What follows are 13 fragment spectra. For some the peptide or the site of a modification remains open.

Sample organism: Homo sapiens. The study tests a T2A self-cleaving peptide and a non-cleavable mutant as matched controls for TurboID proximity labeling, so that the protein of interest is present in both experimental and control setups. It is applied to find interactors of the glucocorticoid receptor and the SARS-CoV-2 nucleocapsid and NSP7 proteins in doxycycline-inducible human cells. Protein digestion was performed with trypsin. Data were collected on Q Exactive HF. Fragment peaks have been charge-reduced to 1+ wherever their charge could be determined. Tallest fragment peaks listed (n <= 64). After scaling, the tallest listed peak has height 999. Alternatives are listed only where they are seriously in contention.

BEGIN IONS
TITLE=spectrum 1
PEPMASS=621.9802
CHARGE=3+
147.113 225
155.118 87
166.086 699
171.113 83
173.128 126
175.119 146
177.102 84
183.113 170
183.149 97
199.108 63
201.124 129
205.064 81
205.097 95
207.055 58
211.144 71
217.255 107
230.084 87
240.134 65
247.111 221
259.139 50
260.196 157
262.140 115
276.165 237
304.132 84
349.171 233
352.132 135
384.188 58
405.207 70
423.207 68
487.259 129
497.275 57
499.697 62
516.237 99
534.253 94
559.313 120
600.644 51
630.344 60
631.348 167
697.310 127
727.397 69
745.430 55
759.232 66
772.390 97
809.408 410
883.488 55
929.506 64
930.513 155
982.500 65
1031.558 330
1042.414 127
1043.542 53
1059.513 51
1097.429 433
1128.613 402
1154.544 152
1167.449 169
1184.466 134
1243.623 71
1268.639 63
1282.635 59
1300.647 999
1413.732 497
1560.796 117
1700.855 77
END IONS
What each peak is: nothing assigned
Sequences that fit: unknown
Neutral mass: 1862.919 Da

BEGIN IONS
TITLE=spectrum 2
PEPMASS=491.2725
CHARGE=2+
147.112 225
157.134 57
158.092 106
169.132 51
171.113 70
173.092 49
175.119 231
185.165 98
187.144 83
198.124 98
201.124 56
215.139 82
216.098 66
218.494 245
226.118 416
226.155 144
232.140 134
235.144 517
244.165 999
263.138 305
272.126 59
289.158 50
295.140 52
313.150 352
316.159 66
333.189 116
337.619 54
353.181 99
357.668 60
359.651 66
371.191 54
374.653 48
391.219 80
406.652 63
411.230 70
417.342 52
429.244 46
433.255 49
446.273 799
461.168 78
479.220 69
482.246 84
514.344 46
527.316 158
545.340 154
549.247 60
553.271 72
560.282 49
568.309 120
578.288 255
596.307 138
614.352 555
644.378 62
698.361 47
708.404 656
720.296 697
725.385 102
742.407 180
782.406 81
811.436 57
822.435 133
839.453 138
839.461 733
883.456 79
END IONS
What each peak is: y1 at 147.11 | y2 at 244.17 | y5 at 527.32 | y6 at 614.35 | y7 at 742.41 | y8 at 839.46 | y2-H2O at 226.16 | y7-NH3 at 725.39 | y8-NH3 at 822.44 | y8-H2O++ at 411.23 | SPS internal at 272.13 | PQS-H2O internal at 295.14 | PQS internal at 313.15 | SPSV internal at 371.19 | PQSPSV internal at 596.31
Sequences that fit: {"AAPQSPSVPK": "95%"}
Calculated monoisotopic mass: 980.5291 Da
Precursor mass error: +1.4 ppm
Bond coverage: 6 of 9
Neutral mass: 980.530 Da
Order not shown by the fragments: P6-V8

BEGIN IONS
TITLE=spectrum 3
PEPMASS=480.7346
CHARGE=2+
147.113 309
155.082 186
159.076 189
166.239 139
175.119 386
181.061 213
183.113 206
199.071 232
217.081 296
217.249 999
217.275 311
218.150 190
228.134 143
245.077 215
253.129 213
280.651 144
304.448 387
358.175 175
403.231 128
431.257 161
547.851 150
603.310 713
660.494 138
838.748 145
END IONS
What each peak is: y1 at 147.11 | y2 at 218.15 | y4 at 431.26 | y6 at 603.31 | b2 at 245.08 | a2 at 217.08
Sequences that fit: {"EDIGDNVAK": "90%"}
Calculated monoisotopic mass: 959.4560 Da
Precursor mass error: -1.4 ppm
Bond coverage: 5 of 8
Neutral mass: 959.455 Da
Order not shown by the fragments: E1-D2, G4-D5, N6-V7

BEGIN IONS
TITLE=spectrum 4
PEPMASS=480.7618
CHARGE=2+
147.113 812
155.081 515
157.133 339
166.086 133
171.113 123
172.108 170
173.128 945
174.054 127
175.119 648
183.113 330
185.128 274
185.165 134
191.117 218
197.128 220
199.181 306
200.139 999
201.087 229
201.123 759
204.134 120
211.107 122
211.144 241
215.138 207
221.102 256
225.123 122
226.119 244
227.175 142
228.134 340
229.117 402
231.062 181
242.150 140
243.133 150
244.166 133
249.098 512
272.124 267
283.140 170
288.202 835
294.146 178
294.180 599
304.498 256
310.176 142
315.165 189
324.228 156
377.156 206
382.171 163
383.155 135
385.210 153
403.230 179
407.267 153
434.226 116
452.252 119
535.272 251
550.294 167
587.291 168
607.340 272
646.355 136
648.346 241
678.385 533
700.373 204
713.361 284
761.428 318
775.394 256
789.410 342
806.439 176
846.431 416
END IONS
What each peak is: nothing assigned
Sequences that fit: unassigned
Neutral mass: 959.509 Da

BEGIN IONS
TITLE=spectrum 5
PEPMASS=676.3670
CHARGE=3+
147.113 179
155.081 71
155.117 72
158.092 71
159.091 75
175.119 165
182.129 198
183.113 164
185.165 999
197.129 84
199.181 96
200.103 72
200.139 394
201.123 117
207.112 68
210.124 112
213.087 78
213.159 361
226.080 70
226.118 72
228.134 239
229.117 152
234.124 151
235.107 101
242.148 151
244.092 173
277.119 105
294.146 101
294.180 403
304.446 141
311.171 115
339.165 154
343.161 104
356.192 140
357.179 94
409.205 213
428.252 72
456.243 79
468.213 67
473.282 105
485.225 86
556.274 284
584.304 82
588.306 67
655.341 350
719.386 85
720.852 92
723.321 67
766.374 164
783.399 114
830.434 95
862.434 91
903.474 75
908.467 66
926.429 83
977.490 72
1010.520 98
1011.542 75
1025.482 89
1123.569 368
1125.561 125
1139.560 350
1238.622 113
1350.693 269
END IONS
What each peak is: nothing assigned
Sequences that fit: no peptide assigned
Neutral mass: 2026.079 Da

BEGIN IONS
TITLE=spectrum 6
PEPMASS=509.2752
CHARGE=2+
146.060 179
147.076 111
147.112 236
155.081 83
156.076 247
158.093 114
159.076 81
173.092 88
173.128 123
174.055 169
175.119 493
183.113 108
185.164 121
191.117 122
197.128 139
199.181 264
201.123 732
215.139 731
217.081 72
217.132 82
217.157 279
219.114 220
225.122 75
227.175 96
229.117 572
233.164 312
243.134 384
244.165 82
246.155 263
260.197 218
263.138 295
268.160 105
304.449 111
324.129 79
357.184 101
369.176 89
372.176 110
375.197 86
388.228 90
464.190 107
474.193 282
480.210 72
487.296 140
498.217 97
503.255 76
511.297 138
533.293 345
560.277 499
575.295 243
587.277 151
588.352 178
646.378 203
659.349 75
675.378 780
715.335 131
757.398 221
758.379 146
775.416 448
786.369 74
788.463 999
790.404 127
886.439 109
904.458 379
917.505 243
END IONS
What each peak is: y1 at 147.11 | y2 at 260.20 | y5 at 533.29 | y6 at 646.38 | y7 at 775.42 | y8 at 904.46 | b2 at 243.13 | b3 at 372.18 | b2-H2O at 225.12 | a2 at 215.14
Sequences that fit: {"IEELGSELK": "90%"}
Calculated monoisotopic mass: 1016.5390 Da
Precursor mass error: -3.1 ppm
Bond coverage: 6 of 8
Neutral mass: 1016.536 Da
Order not shown by the fragments: G5-E7

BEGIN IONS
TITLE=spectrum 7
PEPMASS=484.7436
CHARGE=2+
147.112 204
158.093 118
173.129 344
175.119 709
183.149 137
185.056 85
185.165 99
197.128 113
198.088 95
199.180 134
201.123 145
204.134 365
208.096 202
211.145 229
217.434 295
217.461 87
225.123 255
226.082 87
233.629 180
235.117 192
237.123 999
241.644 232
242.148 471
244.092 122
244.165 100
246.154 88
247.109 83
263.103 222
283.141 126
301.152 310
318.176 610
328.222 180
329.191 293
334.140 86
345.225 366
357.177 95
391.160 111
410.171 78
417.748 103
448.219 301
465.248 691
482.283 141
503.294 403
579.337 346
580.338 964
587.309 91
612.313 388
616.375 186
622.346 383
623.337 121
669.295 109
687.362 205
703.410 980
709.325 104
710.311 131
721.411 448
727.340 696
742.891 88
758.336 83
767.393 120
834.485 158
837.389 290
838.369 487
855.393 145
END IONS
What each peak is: nothing assigned
Sequences that fit: none found
Neutral mass: 967.473 Da

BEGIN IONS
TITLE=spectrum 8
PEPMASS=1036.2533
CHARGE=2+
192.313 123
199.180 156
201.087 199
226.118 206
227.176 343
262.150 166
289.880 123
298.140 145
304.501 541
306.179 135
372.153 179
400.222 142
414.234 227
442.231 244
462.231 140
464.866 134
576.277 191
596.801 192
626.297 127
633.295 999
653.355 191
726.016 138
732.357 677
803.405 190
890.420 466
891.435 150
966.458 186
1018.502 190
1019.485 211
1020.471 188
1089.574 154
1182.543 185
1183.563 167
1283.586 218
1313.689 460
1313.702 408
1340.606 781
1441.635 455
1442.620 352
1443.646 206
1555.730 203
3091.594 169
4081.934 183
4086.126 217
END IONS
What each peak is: nothing assigned
Sequences that fit: no reliable match
Neutral mass: 2070.492 Da

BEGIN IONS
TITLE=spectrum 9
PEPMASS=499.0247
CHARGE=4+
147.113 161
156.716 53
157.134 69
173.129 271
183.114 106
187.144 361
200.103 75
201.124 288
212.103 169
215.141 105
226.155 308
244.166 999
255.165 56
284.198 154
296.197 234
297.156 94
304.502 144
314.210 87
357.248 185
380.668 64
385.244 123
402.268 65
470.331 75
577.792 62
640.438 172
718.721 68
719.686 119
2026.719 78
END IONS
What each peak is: nothing assigned
Sequences that fit: unidentified
Neutral mass: 1992.070 Da

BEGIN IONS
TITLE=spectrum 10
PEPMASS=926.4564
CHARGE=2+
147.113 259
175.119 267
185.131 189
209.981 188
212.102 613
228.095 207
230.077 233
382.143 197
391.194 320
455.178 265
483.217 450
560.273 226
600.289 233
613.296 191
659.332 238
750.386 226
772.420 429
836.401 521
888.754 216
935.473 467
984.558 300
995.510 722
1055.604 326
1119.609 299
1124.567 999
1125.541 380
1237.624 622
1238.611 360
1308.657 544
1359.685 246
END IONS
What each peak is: y1 at 175.12 | y3 at 391.19 | y8 at 995.51 | y9 at 1124.57 | y10 at 1237.62 | y11 at 1308.66 | b4-H2O at 455.18
Sequences that fit: {"EDIDAAIETYNLLSER": "85%"}
Calculated monoisotopic mass: 1850.8898 Da
Precursor mass error: +4.6 ppm
Bond coverage: 6 of 15
Neutral mass: 1850.898 Da
Order not shown by the fragments: E1-A5, T9-L13, S14-E15

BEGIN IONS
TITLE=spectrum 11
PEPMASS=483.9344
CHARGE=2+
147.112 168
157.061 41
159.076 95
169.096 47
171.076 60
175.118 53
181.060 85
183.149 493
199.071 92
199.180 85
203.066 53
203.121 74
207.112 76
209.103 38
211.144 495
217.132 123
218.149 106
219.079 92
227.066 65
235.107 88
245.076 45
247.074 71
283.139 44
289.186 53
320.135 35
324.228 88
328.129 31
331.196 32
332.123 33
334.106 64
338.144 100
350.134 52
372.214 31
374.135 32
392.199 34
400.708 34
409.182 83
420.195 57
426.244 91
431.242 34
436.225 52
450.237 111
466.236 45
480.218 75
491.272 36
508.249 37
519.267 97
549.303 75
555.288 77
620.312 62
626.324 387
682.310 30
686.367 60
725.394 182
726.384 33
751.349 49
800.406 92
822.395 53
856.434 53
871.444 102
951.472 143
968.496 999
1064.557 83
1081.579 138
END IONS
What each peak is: nothing assigned
Sequences that fit: unidentified
Neutral mass: 965.854 Da

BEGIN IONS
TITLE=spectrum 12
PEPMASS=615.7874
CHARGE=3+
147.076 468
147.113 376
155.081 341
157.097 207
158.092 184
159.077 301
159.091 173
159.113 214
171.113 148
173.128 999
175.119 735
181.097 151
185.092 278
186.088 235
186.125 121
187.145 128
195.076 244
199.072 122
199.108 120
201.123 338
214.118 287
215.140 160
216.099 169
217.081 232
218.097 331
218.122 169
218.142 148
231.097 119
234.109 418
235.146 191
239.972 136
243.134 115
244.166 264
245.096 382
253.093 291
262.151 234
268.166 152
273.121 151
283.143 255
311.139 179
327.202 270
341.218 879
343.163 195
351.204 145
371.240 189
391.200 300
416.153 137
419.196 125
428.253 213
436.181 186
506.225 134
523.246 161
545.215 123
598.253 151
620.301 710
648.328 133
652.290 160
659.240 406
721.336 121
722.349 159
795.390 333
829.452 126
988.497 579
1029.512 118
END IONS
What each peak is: nothing assigned
Sequences that fit: unassigned
Neutral mass: 1844.340 Da

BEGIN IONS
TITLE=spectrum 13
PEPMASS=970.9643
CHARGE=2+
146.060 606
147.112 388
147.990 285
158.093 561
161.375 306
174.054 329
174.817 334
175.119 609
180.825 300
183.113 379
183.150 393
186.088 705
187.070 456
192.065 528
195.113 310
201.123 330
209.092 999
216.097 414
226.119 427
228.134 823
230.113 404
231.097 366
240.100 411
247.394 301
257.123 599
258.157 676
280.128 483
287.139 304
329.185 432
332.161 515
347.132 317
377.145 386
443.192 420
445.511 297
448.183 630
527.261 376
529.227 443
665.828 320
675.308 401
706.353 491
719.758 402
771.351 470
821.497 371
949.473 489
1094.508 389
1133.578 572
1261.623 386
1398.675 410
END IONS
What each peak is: nothing assigned
Sequences that fit: unknown
Neutral mass: 1939.914 Da